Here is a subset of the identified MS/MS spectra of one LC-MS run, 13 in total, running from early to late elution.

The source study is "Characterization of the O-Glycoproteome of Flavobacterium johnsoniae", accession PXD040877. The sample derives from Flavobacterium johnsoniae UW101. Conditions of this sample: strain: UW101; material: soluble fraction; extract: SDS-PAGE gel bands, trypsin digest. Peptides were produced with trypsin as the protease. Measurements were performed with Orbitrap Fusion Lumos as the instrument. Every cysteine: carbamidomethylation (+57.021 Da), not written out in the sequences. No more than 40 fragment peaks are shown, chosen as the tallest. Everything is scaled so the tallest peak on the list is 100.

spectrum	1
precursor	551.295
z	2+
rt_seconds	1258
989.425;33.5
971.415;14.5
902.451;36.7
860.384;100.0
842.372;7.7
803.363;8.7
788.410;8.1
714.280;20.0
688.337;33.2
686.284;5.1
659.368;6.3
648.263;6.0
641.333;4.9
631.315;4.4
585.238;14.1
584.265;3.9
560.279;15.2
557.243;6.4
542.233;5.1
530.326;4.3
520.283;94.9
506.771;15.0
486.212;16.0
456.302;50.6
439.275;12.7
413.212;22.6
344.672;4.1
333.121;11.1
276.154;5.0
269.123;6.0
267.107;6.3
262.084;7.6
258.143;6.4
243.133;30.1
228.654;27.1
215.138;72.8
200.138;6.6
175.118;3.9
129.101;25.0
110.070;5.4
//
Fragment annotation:
* 175.12 = y(1)
* 200.14 = b(2)
* 506.77 = y(8)-H2O 2+
* 530.33 = y(4)
* 659.37 = y(5)
* 788.41 = y(6)
* 902.45 = y(7)
Match: AKNEEILER
Confidence in the match: 0.90
Not ruled out: nothing close
Modifications: none
Matched intensity: 11%
Protein match: DUF4272 domain-containing protein (Fjoh_4073, A5FCI8)
Probable second peptide in the scan: LEGDGAFHEK/2 at m/z 551.76, with b(2) 243.13, y(2) 276.15, y(3) 413.21, y(4) 560.28, y(5) 631.32, y(6) 688.34, y(7) 803.36, y(8) 860.38, y(9) 989.43

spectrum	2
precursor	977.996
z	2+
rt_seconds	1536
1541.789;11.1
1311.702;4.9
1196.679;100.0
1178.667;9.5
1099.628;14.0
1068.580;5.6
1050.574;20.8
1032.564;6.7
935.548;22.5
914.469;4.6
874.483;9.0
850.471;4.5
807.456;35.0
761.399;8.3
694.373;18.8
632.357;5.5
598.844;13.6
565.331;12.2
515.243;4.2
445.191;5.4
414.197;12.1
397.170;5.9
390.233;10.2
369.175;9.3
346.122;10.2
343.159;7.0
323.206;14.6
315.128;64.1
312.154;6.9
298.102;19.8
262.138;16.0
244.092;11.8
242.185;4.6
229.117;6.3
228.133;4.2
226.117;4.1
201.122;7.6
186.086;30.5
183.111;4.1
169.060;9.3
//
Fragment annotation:
* 169.06 = b(2)-NH3
* 183.11 = internal-VT-H2O
* 186.09 = b(2)
* 201.12 = internal-VT
* 229.12 = internal-EV
* 242.19 = internal-KI
* 244.09 = internal-NE
* 262.14 = y(2)
* 298.10 = b(3)-NH3
* 315.13 = b(3)
* 323.21 = internal-PPK
* 343.16 = internal-NEV
* 346.12 = internal-TED
* 390.23 = y(3)
* 397.17 = b(4)-NH3
* 414.20 = b(4)
* 445.19 = internal-VTED
* 515.24 = b(5)
* 565.33 = internal-PPKIE
* 598.84 = y(10) 2+
* 632.36 = y(5)
* 694.37 = internal-PPKIEE
* 761.40 = y(6)
* 874.48 = y(7)
* 1099.63 = y(9)
* 1178.67 = y(10)-H2O
* 1196.68 = y(10)
* 1311.70 = y(11)
* 1541.79 = y(13)
Match: ANEVTEDPPKIEELKDK
Confidence in the match: 0.99
Not ruled out: nothing close
Modifications: none
Matched intensity: 78%
Protein match: TonB family protein (Fjoh_0490, A5FMP1)

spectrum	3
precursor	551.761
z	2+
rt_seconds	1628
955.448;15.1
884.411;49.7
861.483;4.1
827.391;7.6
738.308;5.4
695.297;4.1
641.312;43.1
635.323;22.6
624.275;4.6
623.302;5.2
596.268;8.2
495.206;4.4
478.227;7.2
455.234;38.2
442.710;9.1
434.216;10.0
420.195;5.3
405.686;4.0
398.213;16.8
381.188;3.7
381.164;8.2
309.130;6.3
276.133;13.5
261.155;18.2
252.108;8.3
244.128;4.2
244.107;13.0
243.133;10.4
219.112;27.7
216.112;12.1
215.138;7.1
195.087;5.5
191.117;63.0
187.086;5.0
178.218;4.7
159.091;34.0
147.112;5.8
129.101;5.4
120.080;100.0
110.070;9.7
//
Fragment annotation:
* 110.07 = imm(H)
* 120.08 = imm(F)
* 129.10 = y(1)-H2O
* 147.11 = y(1)
* 159.09 = imm(W)
* 191.12 = a(2)
* 195.09 = internal-GH
* 216.11 = internal-GW-CO
* 219.11 = b(2)
* 244.11 = internal-GW
* 244.13 = y(2)-NH3
* 252.11 = internal-HN
* 261.16 = y(2)
* 276.13 = b(3)
* 309.13 = internal-GHN
* 381.16 = internal-WGH
* 381.19 = y(3)-NH3
* 398.21 = y(3)
* 405.69 = y(6)-NH3 2+
* 442.71 = y(7) 2+
* 455.23 = y(4)
* 478.23 = y(8) 2+
* 495.21 = internal-WGHN
* 641.31 = y(5)
* 827.39 = y(6)
* 884.41 = y(7)
* 955.45 = y(8)
Match: FAGWWGHNK
Confidence in the match: 0.99
Not ruled out: nothing close
Modifications: none
Matched intensity: 85%
Protein match: Kynureninase (kynU, A5FMM4)

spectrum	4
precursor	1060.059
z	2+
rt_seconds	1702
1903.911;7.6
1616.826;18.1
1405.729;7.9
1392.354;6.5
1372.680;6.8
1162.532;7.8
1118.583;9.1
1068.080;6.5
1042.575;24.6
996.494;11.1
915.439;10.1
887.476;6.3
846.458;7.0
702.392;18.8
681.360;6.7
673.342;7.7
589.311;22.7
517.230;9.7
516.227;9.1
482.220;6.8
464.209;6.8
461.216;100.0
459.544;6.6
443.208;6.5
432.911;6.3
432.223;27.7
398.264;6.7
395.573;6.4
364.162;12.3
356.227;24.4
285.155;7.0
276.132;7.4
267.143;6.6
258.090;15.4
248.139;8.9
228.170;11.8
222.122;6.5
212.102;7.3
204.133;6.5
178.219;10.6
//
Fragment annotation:
* 204.13 = y(2)
* 212.10 = internal-PN
* 228.17 = b(2)
* 248.14 = internal-QF-CO
* 258.09 = internal-PC
* 276.13 = internal-QF
* 356.23 = b(3)
* 364.16 = y(3)
* 443.21 = y(4)-H2O
* 461.22 = y(4)
* 589.31 = y(5)
* 702.39 = y(6)
* 1118.58 = y(10)
* 1405.73 = y(13)
* 1616.83 = y(15)
Match: VKQFPNSTVSITDIKPCGK
Confidence in the match: 0.99
Not ruled out: nothing close
Modifications: only the fixed ones
Matched intensity: 55%
Protein match: Lipid/polyisoprenoid-binding YceI-like domain-containing protein (Fjoh_1778, A5FJ15)

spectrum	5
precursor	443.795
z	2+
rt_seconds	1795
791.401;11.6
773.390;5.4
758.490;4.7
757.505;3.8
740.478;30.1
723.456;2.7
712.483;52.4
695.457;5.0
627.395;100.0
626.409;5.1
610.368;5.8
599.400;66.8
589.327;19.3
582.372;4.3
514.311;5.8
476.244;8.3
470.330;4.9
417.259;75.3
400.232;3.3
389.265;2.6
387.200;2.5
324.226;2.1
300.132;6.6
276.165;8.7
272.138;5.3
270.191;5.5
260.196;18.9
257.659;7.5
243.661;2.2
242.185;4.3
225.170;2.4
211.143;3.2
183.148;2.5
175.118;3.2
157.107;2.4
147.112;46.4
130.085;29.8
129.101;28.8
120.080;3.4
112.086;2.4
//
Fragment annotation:
* 112.09 = imm(R-NH3)
* 120.08 = imm(F)
* 129.10 = y(1)-H2O
* 130.09 = y(1)-NH3
* 147.11 = y(1)
* 183.15 = internal-PL-CO
* 211.14 = internal-PL
* 242.19 = y(2)-H2O
* 257.66 = b(4) 2+
* 260.20 = y(2)
* 270.19 = b(2)
* 324.23 = internal-PLL
* 389.27 = a(3)
* 400.23 = b(3)-NH3
* 417.26 = b(3)
* 470.33 = y(4)
* 514.31 = b(4)
* 599.40 = a(5)
* 610.37 = b(5)-NH3
* 627.40 = b(5)
* 712.48 = a(6)
* 723.46 = b(6)-NH3
* 740.48 = b(6)
Match: RIFPLLK
Confidence in the match: 0.99
Not ruled out: nothing close
Modifications: none
Matched intensity: 83%
Protein match: AAA ATPase (Fjoh_3041, A5FFF1)

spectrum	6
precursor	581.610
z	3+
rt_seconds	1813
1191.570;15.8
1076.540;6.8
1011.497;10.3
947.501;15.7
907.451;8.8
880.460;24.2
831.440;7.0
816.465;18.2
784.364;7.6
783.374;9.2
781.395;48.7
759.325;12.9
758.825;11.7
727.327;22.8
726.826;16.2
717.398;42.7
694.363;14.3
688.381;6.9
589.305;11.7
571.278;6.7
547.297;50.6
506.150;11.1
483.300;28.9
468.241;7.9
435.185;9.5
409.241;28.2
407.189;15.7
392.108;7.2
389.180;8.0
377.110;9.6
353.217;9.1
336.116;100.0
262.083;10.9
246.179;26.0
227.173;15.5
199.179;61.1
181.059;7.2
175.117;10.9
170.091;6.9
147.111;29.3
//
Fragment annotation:
* 147.11 = y(1)
* 199.18 = a(2)
* 227.17 = b(2)
* 377.11 = internal-NM[Oxidation]D
* 392.11 = internal-M[Oxidation]DE
* 483.30 = y(4)-CH4SO
* 506.15 = internal-NM[Oxidation]DE
* 547.30 = y(4)
* 694.36 = y(5)
* 717.40 = y(6)-CH4SO
* 726.83 = y(12)-CH4SO 2+
* 727.33 = y(12)-CH4SO 2+ M+1
* 758.83 = y(12) 2+
* 759.33 = y(12) 2+ M+1
* 781.40 = y(6)
* 816.47 = y(7)-CH4SO
* 880.46 = y(7)
* 947.50 = y(8)-CH4SO
* 1011.50 = y(8)
* 1076.54 = y(9)-CH4SO
* 1191.57 = y(10)-CH4SO
Match: ILNM[Oxidation]DEMVSFPM[Oxidation]RK
Confidence in the match: 0.95
Not ruled out: ILNMDEM[Oxidation]VSFPM[Oxidation]RK [0.05]
Same sequence; the site is what is uncertain.
Modifications: oxidation on M4 and oxidation on M12
Matched intensity: 61%
Protein match: NADH-quinone oxidoreductase subunit C (nuoC, A5FKI8)

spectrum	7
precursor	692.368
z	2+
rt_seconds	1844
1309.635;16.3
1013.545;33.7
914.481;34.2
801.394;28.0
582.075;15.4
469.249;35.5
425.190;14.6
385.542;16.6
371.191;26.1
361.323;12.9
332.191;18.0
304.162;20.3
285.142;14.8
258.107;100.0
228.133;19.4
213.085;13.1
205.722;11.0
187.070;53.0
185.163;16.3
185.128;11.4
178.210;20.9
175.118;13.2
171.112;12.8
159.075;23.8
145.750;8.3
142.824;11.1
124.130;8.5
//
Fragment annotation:
* 159.08 = a(2)
* 185.13 = internal-AI
* 187.07 = b(2)
* 258.11 = b(3)
* 332.19 = y(3)
* 371.19 = b(4)
* 469.25 = y(4)
* 801.39 = y(7)
* 914.48 = y(8)
* 1013.55 = y(9)
Match: DAAIVLANFHNAK
Confidence in the match: 0.99
Not ruled out: nothing close
Modifications: none
Matched intensity: 60%
Protein match: Replication restart protein PriA (priA, A5FE79)

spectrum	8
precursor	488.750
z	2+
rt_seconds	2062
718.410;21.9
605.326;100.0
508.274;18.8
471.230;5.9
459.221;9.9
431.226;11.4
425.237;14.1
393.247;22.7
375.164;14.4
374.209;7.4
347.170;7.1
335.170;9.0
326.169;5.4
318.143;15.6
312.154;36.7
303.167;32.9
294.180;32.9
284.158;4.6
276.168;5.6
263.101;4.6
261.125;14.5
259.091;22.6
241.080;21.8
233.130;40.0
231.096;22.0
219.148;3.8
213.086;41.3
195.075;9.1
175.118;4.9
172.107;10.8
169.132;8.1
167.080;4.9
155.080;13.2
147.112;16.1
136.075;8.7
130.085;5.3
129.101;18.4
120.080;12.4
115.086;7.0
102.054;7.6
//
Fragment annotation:
* 102.05 = a(1)
* 120.08 = imm(F)
* 129.10 = y(1)-H2O
* 130.09 = y(1)-NH3
* 147.11 = y(1)
* 213.09 = internal-PD
* 231.10 = a(2)
* 241.08 = b(2)-H2O
* 259.09 = b(2)
* 276.17 = y(2)-H2O
* 294.18 = y(2)
* 303.17 = y(5) 2+
* 312.15 = internal-PDV
* 326.17 = internal-LPD
* 393.25 = y(3)
* 425.24 = internal-LPDV
* 459.22 = internal-PDVF
* 508.27 = y(4)
* 605.33 = y(5)
* 718.41 = y(6)
Match: EELPDVFK
Confidence in the match: 0.99
Not ruled out: nothing close
Modifications: none
Matched intensity: 70%
Protein match: Uncharacterized protein (Fjoh_0940, A5FLE1)

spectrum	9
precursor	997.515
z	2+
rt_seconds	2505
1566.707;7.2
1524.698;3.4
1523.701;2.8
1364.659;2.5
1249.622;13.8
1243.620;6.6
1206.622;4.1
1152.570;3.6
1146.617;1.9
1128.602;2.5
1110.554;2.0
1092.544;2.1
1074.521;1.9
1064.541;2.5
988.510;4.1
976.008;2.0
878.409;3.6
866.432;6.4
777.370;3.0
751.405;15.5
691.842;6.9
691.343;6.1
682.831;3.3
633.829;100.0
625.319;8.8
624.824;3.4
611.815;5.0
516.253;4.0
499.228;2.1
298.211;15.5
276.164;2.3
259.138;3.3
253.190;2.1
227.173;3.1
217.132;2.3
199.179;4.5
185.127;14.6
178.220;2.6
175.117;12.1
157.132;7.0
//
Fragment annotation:
* 157.13 = a(2)
* 175.12 = y(1)
* 185.13 = b(2)
* 199.18 = internal-LL-CO
* 227.17 = internal-LL
* 259.14 = y(2)-NH3
* 276.16 = y(2)
* 298.21 = b(3)
* 516.25 = internal-DPFR
* 624.82 = y(10)-H2O 2+
* 625.32 = y(10)-NH3 2+
* 633.83 = y(10) 2+
* 682.83 = y(11)-NH3 2+
* 691.34 = y(11) 2+
* 691.84 = y(11) 2+ M+1
* 751.41 = y(6)
* 866.43 = y(7)
* 988.51 = precursor-H2O 2+
* 1128.60 = b(10)
* 1152.57 = y(9)-NH3
* 1243.62 = b(11)
* 1249.62 = y(10)-NH3
* 1364.66 = y(11)-NH3
* 1566.71 = y(13)-NH3
Match: ALLISDDPFRDFNTLTR
Confidence in the match: 0.99
Not ruled out: nothing close
Modifications: none
Matched intensity: 85%
Protein match: UDP-3-O-(3-hydroxymyristoyl) glucosamine N-acyltransferase (Fjoh_2900, A5FFV6)

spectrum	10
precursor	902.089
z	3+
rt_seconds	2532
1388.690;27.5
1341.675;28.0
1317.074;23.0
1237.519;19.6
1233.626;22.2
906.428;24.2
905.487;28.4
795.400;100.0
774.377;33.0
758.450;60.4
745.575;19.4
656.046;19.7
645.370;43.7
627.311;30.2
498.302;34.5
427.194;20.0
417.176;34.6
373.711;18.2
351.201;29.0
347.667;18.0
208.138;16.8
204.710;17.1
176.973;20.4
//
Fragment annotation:
* 351.20 = y(3)
* 498.30 = b(4)
* 627.31 = y(5)
* 645.37 = b(5)
* 758.45 = b(6)
* 795.40 = y(7)
* 905.49 = b(7)
* 906.43 = y(8)-NH3
* 1233.63 = b(10)
* 1341.68 = b(12)-CH4SO
Match: LRIDFIM[Oxidation]NVDGDNFDQPAFEGFK
Confidence in the match: 0.90
Not ruled out: nothing close
Modifications: oxidation on M7
Matched intensity: 58%
Protein match: BatD-like protein (Fjoh_0722, A5FM14)

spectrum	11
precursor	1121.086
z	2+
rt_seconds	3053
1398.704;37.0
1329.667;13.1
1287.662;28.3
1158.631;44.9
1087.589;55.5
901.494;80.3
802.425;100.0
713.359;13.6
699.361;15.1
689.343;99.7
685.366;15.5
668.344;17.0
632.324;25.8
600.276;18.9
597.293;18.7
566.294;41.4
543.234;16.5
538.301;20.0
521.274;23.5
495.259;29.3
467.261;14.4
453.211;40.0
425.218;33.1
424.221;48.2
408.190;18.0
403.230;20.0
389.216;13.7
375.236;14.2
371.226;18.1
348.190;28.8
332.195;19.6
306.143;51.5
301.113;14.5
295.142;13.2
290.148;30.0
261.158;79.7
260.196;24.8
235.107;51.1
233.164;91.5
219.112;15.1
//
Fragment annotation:
* 219.11 = internal-AF
* 233.16 = a(2)
* 235.11 = internal-YA
* 260.20 = y(2)
* 261.16 = b(2)
* 290.15 = internal-AAF
* 301.11 = internal-GNE
* 306.14 = internal-YAA
* 332.20 = internal-AFL
* 348.19 = internal-IYA
* 371.23 = y(3)-H2O
* 389.22 = internal-FLQ
* 403.23 = internal-AAFL
* 424.22 = b(3)
* 453.21 = internal-YAAF
* 467.26 = a(4)
* 495.26 = b(4)
* 538.30 = a(5)
* 566.29 = b(5)
* 632.32 = y(5)
* 685.37 = a(6)
* 689.34 = y(6)
* 699.36 = y(13)-H2O 2+
* 713.36 = b(6)
* 802.43 = y(7)
* 901.49 = y(8)
* 1087.59 = y(10)
* 1158.63 = y(11)
* 1287.66 = y(12)
* 1398.70 = y(13)-NH3
Match: FIYAAFLQEASVVLGNEELK
Confidence in the match: 0.99
Not ruled out: nothing close
Modifications: none
Matched intensity: 86%
Protein match: Peptidase (Fjoh_1097, A5FKZ1)

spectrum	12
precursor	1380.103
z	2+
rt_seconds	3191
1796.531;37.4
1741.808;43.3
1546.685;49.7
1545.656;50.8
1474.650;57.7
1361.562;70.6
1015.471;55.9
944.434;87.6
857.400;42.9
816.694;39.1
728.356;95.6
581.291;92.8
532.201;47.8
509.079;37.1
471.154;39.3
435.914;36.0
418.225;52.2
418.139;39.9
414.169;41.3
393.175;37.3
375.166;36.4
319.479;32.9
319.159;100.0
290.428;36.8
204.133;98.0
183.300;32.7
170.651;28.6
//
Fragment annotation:
* 204.13 = y(2)
* 319.16 = y(3)
* 375.17 = b(4)-H2O
* 393.18 = b(4)
* 418.14 = internal-DCAA
* 418.23 = y(4)
* 581.29 = y(5)
* 728.36 = y(6)
* 857.40 = y(7)
* 944.43 = y(8)
* 1015.47 = y(9)
* 1361.56 = y(12)
* 1474.65 = y(13)
* 1741.81 = y(16)-CH4SO
Match: AGYTFGDEIM[Oxidation]IALDCAASEFYVDGK
Confidence in the match: 0.90
Not ruled out: nothing close
Modifications: oxidation on M10
Matched intensity: 64%
Protein match: Enolase (eno, A5FN12)

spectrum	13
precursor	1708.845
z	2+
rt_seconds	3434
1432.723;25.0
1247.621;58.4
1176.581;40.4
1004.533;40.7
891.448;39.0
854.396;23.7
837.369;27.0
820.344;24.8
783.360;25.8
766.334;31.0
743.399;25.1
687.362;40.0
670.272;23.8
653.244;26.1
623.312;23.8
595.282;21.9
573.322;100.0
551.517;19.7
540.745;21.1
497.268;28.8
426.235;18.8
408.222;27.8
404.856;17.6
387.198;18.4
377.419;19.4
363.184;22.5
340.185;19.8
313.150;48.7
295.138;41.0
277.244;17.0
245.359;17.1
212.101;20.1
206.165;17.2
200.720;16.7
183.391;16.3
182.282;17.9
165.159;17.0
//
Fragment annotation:
* 212.10 = internal-NP
* 295.14 = internal-PNT-H2O
* 313.15 = internal-PNT
* 340.19 = internal-PEL
* 363.18 = y(3)
* 426.24 = internal-PNTL
* 497.27 = internal-PNTLA
* 573.32 = y(5)
* 653.24 = b(7)-NH3
* 670.27 = b(7)
* 687.36 = y(6)
* 766.33 = b(8)-NH3
* 783.36 = b(8)
* 837.37 = b(9)-NH3
* 854.40 = b(9)
* 891.45 = y(8)
* 1004.53 = y(9)
* 1176.58 = y(11)
* 1247.62 = y(12)
Match: ADGNPNTLAFVGSPELVTAMAIAGDLGFNPLTDK
Confidence in the match: 0.90
Not ruled out: nothing close
Modifications: none
Matched intensity: 65%
Protein match: Aconitate hydratase A (Fjoh_1952, A5FII8)